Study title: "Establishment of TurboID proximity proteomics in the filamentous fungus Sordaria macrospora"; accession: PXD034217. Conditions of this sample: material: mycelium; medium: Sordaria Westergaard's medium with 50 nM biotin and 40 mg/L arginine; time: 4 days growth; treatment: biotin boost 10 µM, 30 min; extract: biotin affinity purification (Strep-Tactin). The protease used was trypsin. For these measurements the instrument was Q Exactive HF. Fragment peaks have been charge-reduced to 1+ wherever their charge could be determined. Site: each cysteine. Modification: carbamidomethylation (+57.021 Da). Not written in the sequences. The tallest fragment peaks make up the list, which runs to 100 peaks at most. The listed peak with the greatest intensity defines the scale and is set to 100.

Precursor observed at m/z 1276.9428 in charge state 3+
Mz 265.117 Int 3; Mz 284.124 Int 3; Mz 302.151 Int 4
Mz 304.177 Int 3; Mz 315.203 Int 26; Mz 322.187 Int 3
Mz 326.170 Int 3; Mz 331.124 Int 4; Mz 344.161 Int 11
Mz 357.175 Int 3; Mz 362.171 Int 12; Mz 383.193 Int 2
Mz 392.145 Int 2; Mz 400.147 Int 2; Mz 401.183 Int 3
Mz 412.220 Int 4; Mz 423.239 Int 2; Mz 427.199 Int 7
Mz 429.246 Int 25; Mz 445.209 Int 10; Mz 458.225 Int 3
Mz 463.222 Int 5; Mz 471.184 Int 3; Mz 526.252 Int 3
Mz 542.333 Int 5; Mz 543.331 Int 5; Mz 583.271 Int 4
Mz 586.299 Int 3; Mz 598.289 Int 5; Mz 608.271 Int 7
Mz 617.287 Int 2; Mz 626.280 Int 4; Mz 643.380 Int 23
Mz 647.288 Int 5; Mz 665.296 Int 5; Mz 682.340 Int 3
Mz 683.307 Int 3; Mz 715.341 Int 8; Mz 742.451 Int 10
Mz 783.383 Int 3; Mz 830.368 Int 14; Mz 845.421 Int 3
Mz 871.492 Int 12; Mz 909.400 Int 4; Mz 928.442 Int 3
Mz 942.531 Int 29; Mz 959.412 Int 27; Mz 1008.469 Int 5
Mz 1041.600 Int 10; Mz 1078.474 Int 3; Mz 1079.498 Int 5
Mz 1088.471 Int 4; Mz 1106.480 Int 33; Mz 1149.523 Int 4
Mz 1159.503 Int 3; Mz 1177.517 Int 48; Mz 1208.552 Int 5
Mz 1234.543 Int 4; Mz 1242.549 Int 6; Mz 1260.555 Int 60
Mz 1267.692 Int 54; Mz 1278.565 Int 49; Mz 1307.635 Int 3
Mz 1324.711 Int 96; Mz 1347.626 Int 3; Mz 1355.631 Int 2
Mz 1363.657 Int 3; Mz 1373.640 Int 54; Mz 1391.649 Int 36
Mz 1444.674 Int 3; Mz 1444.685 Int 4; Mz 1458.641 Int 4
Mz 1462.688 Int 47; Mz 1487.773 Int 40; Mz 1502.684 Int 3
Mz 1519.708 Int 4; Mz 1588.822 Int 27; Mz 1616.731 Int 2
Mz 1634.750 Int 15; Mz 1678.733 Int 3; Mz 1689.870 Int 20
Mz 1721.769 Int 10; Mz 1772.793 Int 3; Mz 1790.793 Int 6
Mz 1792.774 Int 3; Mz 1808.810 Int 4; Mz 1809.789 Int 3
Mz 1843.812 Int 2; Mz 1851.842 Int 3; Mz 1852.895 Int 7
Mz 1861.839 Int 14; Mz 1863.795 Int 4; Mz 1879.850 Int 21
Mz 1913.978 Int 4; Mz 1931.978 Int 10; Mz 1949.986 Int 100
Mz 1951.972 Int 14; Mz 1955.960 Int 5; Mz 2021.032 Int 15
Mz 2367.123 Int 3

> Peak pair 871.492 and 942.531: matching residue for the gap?
The spacing comes out at 71.039. That corresponds to alanine (A), residue mass 71.037.

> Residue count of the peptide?
It contains 36 residues.

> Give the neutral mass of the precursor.
Result 3827.807 Da; calc: (m/z − 1.00728) × 3.

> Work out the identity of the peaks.
265.117 -> internal TY, 284.124 -> internal GPE, 304.177 -> b3-18, 315.203 -> y3, 322.187 -> b3, 326.170 -> internal PEV, 331.124 -> internal AGDS, 344.161 -> internal PYT-18, 357.175 -> internal LAGD, 362.171 -> internal PYT, 383.193 -> internal GPEV, 392.145 -> internal DEF, 412.220 -> y4-17, 423.239 -> b4, 429.246 -> y4, 463.222 -> internal PYTT, 526.252 -> internal PEVAE, 542.333 -> y5, 586.299 -> b5, 626.280 -> internal PYTTY, 643.380 -> y6, 683.307 -> internal PYTTYG, 715.341 -> b6, 742.451 -> y7, 830.368 -> b7, 871.492 -> y8, 942.531 -> y9, 959.412 -> b8, 1041.600 -> y10, 1088.471 -> b9-18, 1106.480 -> b9, 1149.523 -> a10, 1159.503 -> b10-18, 1177.517 -> b10, 1260.555 -> b11-18, 1267.692 -> y12, 1278.565 -> b11, 1324.711 -> y13, 1363.657 -> a12, 1373.640 -> b12-18, 1391.649 -> b12, 1444.674 -> b13-18, 1462.688 -> b13, 1487.773 -> y14, 1519.708 -> b14, 1588.822 -> y15, 1616.731 -> b15-18, 1634.750 -> b15, 1689.870 -> y16, 1721.769 -> b16, 1790.793 -> b17-18, 1808.810 -> b17, 1851.842 -> a18, 1861.839 -> b18-18, 1879.850 -> b18, 1931.978 -> y18-18, 1949.986 -> y18, 2021.032 -> y19, 2367.123 -> y23

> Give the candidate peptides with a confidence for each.
1. HIATYEDEFATLAGDSSAPYTTYGPEVAEVTINPAK 0.99

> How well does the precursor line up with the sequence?
Referenced to the computed m/z of 1276.9424, the error is +0.3 ppm.